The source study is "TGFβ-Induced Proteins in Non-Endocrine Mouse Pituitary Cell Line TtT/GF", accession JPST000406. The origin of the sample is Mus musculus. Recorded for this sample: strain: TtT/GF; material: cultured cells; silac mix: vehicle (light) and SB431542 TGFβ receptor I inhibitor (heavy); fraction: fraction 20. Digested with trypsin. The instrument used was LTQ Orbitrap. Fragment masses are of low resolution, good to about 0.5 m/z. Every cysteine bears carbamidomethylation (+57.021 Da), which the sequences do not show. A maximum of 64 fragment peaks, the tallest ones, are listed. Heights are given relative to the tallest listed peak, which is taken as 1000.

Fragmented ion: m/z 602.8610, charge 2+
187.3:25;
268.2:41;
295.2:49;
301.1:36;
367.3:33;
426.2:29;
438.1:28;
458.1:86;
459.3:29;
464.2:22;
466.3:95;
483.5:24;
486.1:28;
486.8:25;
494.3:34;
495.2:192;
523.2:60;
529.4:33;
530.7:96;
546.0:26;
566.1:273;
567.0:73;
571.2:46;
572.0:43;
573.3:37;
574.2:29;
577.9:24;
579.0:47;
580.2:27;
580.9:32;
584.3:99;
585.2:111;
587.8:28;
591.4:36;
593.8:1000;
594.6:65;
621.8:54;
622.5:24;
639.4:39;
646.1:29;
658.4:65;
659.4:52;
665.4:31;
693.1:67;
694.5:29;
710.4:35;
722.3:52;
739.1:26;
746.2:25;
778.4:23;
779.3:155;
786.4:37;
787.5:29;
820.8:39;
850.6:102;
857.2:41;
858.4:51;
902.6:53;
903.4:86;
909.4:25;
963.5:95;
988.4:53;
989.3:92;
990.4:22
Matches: {"QLLAGGVAGAVSR(+6)": 0.99}
Monoisotopic mass: 1203.7031 Da
Matched intensity: 52%
Protein's organism: Mus musculus
Precursor neutral mass: 1203.707 Da
Explained peaks:
m/z 268.2: y_2
m/z 426.2: b_4
m/z 438.1: y_4
m/z 466.3: b_5-NH3
m/z 495.2: y_5
m/z 523.2: b_6-NH3
m/z 566.1: y_6
m/z 567.0: y_6 isotope
m/z 593.8: prec-H2O++
m/z 639.4: b_7
m/z 710.4: b_8
m/z 722.3: y_8
m/z 779.3: y_9
m/z 850.6: y_10
m/z 909.4: a_11
m/z 963.5: y_11